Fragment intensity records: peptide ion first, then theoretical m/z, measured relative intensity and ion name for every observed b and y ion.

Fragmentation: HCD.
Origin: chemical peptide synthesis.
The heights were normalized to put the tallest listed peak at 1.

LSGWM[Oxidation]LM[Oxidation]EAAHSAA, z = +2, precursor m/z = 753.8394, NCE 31
-----
peak 161.09 I=0.500 = y2
peak 201.12 I=0.500 = b2
peak 258.14 I=0.090 = b3
peak 444.22 I=0.260 = b4
peak 456.22 I=0.600 = y5
peak 527.26 I=0.580 = y6
peak 532.23 I=0.160 = y10++
peak 591.26 I=0.370 = b5
peak 625.27 I=0.260 = y11++
peak 656.30 I=0.540 = y7
peak 673.80 I=0.330 = b12++
peak 704.34 I=0.140 = b6
peak 709.32 I=0.150 = b13++
peak 803.34 I=0.720 = y8
peak 916.42 I=1.000 = y9
peak 1063.45 I=0.710 = y10
peak 1306.56 I=0.190 = y12
-----

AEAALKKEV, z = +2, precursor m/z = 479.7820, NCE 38
-----
peak 118.09 I=0.070 = y1
peak 201.09 I=1.000 = b2
peak 247.13 I=0.010 = y2
peak 272.12 I=0.370 = b3
peak 308.71 I=0.050 = y5++
peak 343.16 I=0.100 = b4
peak 344.22 I=0.090 = y6++
peak 375.22 I=0.360 = y3
peak 379.74 I=0.120 = y7++
peak 444.26 I=0.030 = y8++
peak 456.25 I=0.020 = b5
peak 503.32 I=0.310 = y4
peak 616.40 I=0.120 = y5
peak 687.44 I=0.130 = y6
peak 712.44 I=0.020 = b7
peak 758.48 I=0.160 = y7
peak 887.52 I=0.020 = y8
-----

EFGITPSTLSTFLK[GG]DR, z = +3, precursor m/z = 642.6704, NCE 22
-----
peak 175.12 I=0.020 = y1
peak 277.12 I=0.040 = b2
peak 290.15 I=0.020 = y2
peak 334.14 I=0.030 = b3
peak 396.72 I=0.020 = y5++
peak 447.22 I=0.030 = b4
peak 490.76 I=0.010 = y7++
peak 532.28 I=0.030 = y3
peak 548.27 I=0.020 = b5
peak 641.34 I=0.030 = y10++
peak 645.37 I=0.060 = y4
peak 689.87 I=0.710 = y11++
peak 740.39 I=1.000 = y12++
peak 792.44 I=0.040 = y5
peak 796.94 I=0.040 = y13++
peak 825.45 I=0.250 = y14++
peak 893.48 I=0.030 = y6
peak 898.98 I=0.030 = y15++
peak 980.52 I=0.050 = y7
-----

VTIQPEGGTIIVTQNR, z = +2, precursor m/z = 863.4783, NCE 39
-----
peak 175.12 I=0.240 = y1
peak 201.12 I=0.410 = b2
peak 289.16 I=0.080 = y2
peak 314.21 I=0.030 = b3
peak 417.22 I=0.090 = y3
peak 442.27 I=0.060 = b4
peak 518.27 I=0.280 = y4
peak 617.34 I=0.270 = y5
peak 668.36 I=0.100 = b6
peak 730.42 I=0.300 = y6
peak 843.50 I=0.140 = y7
peak 944.55 I=0.070 = y8
peak 996.54 I=0.010 = b10
peak 1001.57 I=0.090 = y9
peak 1058.60 I=0.370 = y10
peak 1187.64 I=0.170 = y11
peak 1284.69 I=1.000 = y12
peak 1412.75 I=0.040 = y13
peak 1525.83 I=0.010 = y14
-----

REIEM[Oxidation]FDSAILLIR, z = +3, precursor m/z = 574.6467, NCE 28
-----
peak 175.12 I=0.100 = y1
peak 257.69 I=0.030 = y4++
peak 286.15 I=0.040 = b2
peak 288.20 I=0.160 = y2
peak 314.23 I=0.070 = y5++
peak 338.16 I=0.190 = b5++
peak 399.24 I=0.160 = b3
peak 401.29 I=0.440 = y3
peak 411.69 I=0.030 = b6++
peak 469.21 I=0.110 = b7++
peak 512.72 I=0.190 = b8++
peak 514.37 I=1.000 = y4
peak 528.28 I=0.250 = b4
peak 548.24 I=0.070 = b9++
peak 597.83 I=0.010 = y10++
peak 604.78 I=0.040 = b10++
peak 627.46 I=0.590 = y5
peak 661.33 I=0.020 = b11++
peak 675.31 I=0.520 = b5
peak 698.49 I=0.250 = y6
peak 785.52 I=0.460 = y7
peak 822.38 I=0.110 = b6
peak 900.55 I=0.160 = y8
peak 937.41 I=0.120 = b7
peak 1024.44 I=0.070 = b8
peak 1047.62 I=0.040 = y9
peak 1095.48 I=0.310 = b9
peak 1208.56 I=0.080 = b10
-----

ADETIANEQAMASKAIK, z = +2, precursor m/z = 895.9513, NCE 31
-----
peak 147.11 I=0.180 = y1
peak 187.07 I=0.280 = b2
peak 260.20 I=0.110 = y2
peak 316.11 I=0.250 = b3
peak 331.23 I=0.150 = y3
peak 417.16 I=0.620 = b4
peak 459.33 I=0.120 = y4
peak 530.25 I=0.180 = b5
peak 546.36 I=0.200 = y5
peak 595.81 I=0.050 = y11++
peak 601.28 I=0.100 = b6
peak 617.40 I=0.230 = y6
peak 631.33 I=0.160 = y12++
peak 687.87 I=0.100 = y13++
peak 715.33 I=0.020 = b7
peak 730.84 I=0.010 = b14++
peak 738.40 I=0.120 = y14++
peak 748.44 I=0.240 = y7
peak 802.92 I=0.100 = y15++
peak 819.48 I=0.280 = y8
peak 844.37 I=0.080 = b8
peak 860.43 I=0.060 = y16++
peak 947.53 I=0.280 = y9
peak 972.43 I=0.020 = b9
peak 1043.46 I=0.020 = b10
peak 1076.58 I=0.260 = y10
peak 1190.62 I=0.570 = y11
peak 1261.66 I=1.000 = y12
peak 1374.74 I=0.150 = y13
peak 1475.79 I=0.020 = y14
peak 1531.71 I=0.020 = b15
-----